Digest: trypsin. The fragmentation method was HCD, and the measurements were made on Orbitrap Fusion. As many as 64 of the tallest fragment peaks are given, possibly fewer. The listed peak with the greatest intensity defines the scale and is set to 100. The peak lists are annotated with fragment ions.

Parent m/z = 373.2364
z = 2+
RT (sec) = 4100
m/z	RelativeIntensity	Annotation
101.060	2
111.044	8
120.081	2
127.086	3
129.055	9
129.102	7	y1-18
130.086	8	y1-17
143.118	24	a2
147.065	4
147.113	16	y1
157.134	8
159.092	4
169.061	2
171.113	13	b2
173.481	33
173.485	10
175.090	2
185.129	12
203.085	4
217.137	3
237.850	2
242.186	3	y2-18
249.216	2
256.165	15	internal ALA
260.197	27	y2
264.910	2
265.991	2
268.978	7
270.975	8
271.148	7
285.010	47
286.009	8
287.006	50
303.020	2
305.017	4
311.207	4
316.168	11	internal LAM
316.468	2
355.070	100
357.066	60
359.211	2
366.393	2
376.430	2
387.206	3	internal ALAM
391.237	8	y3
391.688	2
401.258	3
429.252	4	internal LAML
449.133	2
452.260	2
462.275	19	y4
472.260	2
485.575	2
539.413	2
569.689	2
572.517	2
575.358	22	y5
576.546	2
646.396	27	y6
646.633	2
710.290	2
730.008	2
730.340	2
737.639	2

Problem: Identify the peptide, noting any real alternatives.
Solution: VALAMLK
Posterior probability: 0.99

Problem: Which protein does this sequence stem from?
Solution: RabGAP/TBC protein (CHLREDRAFT_195581, A0ABF7PHG5), residues 260 to 266 (shared; other genes: 1).